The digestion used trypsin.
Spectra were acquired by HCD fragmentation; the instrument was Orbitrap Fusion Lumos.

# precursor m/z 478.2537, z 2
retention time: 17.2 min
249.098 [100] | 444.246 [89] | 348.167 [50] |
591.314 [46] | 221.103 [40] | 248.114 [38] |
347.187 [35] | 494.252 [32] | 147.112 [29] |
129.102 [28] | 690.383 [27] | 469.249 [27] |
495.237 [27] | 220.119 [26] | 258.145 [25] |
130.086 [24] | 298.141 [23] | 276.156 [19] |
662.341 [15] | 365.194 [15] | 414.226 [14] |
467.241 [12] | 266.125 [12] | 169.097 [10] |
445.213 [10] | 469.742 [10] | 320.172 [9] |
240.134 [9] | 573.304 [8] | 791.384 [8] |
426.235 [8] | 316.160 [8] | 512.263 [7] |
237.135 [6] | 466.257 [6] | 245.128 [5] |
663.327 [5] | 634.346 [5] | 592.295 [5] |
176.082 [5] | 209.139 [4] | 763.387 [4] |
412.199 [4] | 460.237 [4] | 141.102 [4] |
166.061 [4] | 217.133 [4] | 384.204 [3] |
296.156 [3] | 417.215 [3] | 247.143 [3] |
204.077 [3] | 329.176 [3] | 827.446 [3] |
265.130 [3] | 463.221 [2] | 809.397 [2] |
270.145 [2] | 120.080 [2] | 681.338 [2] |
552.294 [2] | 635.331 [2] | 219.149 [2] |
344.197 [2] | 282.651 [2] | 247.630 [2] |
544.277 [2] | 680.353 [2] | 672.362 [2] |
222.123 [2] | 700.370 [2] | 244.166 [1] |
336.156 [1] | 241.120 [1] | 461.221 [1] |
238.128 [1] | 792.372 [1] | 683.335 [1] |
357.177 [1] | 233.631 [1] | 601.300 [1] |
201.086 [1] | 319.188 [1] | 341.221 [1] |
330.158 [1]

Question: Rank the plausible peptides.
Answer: QHVFPAEK
Conf.: 0.99

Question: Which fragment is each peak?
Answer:
ion	m/z
Imm-F	120.08
y1-H2O	129.10
y1-NH3	130.09
int PA-CO	141.10
y1	147.11
int PA	169.10
int AE	201.09
int HV-CO	209.14
int FP-CO	217.13
int VF-CO	219.15
int HV	237.14
a2	238.13
int FP	245.13
int VF	247.14
b4-H2O^2	247.63
b2-H2O	248.11
b2-NH3	249.10
y2-H2O	258.15
b2	266.13
y2	276.16
int PAE	298.14
int VFP	344.20
b3-NH3	348.17
b3	365.19
int HVF	384.20
y7^2	414.23
y4-H2O	426.24
y4	444.25
precursor-H2O^2	469.25
precursor-NH3^2	469.74
b4-H2O	494.25
b4-NH3	495.24
b4	512.26
y5-H2O	573.30
y5	591.31
b5-NH3	592.30
b6-H2O	662.34
b6-NH3	663.33
b6	680.35
y6	690.38
b7-H2O	791.38
b7-NH3	792.37
b7	809.40
y7	827.45